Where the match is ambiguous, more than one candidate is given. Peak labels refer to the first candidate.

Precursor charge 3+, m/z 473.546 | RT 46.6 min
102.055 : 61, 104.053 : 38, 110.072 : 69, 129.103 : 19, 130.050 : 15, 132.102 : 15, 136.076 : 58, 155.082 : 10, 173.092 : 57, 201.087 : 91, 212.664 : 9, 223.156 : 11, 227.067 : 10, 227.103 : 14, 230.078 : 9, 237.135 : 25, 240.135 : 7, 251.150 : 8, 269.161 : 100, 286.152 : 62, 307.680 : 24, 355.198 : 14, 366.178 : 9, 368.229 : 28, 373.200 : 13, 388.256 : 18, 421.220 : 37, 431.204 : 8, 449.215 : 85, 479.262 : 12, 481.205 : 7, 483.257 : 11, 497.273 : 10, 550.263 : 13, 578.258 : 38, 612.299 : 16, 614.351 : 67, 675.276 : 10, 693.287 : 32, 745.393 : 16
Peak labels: imm(E) at 102.055; imm(H) at 110.072; y1 at 132.102; imm(Y) at 136.076; internal-DN at 230.078; internal-VH at 237.135; y4-18^2+ at 240.135; y2-18 at 251.150; y2 at 269.161; b2 at 286.152; internal-EVH at 366.178; y3 at 368.229; a3 at 421.220; b3-18 at 431.204; b3 at 449.215; y4-18 at 479.262; internal-DEVH at 481.205; y4 at 497.273; a4 at 550.263; b4 at 578.258; y5 at 612.299; b5-18 at 675.276; b5 at 693.287
ID: REYEDNDEVHI
Confidence in the match: 99%
Modified residues: none; Molecular formula: C59H87N17O24; Matched intensity: 62%; From protein: Cleavage and polyadenylation specificity factor subunit 3 (CPSF3, Q9UKF6); Species: Homo sapiens; Residues whose order the peaks leave open: R1-E2

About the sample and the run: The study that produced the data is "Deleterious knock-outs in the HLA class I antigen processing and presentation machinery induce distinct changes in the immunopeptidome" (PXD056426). The sample under study is from Homo sapiens. Which protease was used? None; the peptides were measured undigested. Note that the data were acquired on Q Exactive HF with HCD fragmentation.